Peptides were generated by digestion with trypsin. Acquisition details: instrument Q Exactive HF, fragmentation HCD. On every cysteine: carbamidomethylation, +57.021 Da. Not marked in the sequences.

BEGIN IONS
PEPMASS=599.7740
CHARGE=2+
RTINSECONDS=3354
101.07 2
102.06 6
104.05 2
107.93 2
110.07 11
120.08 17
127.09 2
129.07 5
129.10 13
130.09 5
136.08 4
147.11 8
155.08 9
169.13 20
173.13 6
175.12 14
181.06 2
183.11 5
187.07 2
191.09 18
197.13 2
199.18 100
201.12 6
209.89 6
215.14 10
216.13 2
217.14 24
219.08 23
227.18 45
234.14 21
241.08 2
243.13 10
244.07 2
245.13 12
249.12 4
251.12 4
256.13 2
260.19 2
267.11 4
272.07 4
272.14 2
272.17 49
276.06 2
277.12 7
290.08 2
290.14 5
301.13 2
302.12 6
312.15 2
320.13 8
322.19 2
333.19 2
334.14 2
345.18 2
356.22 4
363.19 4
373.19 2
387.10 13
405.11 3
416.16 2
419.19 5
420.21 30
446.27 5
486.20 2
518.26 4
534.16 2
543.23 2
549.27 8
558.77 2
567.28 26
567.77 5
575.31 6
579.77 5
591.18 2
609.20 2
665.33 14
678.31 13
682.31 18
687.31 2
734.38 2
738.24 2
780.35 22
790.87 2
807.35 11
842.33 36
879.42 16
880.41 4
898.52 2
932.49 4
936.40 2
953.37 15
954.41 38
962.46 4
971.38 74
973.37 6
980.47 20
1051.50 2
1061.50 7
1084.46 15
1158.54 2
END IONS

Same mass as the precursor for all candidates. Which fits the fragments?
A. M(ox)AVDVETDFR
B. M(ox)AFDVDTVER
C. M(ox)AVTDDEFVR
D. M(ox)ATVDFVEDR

D, namely M(ox)ATVDFVEDR.

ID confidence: almost certain, 99%
Matched peaks: y1 (175.12) | y2 (290.14) | y3 (419.19) | y4 (518.26) | y5 (665.33) | y7 (879.42) | y8 (980.47) | y9 (1051.50) | b2 (219.08) | b3 (320.13) | b7 (780.35) | y2-18 (272.14) | y8-18 (962.46) | b2-64 (155.08) | b3-64 (256.13) | b3-18 (302.12) | a2 (191.09) | precursor-64^2 (567.77) | E immonium (102.06) | M immonium (104.05) | F immonium (120.08)
Apparently also in the isolation window: LLECDFGESK, charge 2, m/z 599.28; its peaks: y1 (147.11) | b2 (227.18) | y2 (234.14) | b3 (356.22) | y3 (363.19) | y4 (420.21) | y5 (567.28) | y6 (682.31) | y7 (842.33) | y8 (971.38) | y9 (1084.46)